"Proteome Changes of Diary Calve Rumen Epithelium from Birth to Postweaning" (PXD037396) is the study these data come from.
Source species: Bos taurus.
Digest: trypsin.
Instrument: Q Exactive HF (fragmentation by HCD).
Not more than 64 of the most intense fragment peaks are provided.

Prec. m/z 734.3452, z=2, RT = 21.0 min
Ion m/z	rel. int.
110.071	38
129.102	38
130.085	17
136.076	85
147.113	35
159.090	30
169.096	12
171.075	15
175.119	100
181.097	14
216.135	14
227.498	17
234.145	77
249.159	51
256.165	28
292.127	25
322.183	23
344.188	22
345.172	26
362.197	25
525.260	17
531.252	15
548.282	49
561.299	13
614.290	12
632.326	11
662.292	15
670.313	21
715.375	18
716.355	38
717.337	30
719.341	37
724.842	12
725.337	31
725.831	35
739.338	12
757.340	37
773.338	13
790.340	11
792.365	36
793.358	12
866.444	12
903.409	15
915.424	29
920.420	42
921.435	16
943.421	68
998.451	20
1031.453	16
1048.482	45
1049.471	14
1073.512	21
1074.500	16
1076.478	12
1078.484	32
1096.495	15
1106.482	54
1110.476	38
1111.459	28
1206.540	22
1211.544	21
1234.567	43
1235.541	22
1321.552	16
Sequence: [Delta:H(2)C(2)]-SRAEAESWYQSK [uncertain]
Labelled peaks:
129.102	y1-H2O
130.085	y1-NH3
136.076	imm Y
147.113	y1
159.090	imm W
216.135	y2-H2O
234.145	y2
344.188	y3-H2O
345.172	y3-NH3
362.197	y3
525.260	y4
670.313	b6
725.337	p-H2O++
725.831	p-NH3++
739.338	b7-H2O
757.340	b7
915.424	a8
943.421	b8
998.451	y8
1078.484	a9
1106.482	b9
1110.476	y9-NH3
1206.540	a10
1234.567	b10
1321.552	b11